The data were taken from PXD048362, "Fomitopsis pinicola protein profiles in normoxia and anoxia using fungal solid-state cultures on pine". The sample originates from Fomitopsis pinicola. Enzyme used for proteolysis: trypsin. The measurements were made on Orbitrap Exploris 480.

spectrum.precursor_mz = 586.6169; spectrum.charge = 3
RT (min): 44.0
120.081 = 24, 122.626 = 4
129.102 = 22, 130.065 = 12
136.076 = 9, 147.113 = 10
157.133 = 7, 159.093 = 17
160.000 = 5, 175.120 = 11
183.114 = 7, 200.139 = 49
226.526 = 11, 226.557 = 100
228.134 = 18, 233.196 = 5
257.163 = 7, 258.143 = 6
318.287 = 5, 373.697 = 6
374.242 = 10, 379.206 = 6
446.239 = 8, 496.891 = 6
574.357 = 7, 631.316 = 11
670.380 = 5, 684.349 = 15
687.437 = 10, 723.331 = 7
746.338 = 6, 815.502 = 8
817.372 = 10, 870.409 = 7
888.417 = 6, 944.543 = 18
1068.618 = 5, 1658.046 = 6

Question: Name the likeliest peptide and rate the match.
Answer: HLQYAAWAADGQGVDR
ID confidence: 99%
Runners-up: none

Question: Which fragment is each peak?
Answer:
175.120	y1
446.239	y4
631.316	y6
746.338	y7
817.372	y8
888.417	y9
379.206	b3
684.349	b6
870.409	b7
136.076	imm(Y)
159.093	imm(W)
Another precursor seems to contribute: NLEQLTVVQK/2 at m/z 586.34, with y1 147.113, b2 228.134, y3 374.242, y5 574.357, y6 687.437, y7 815.502, y8 944.543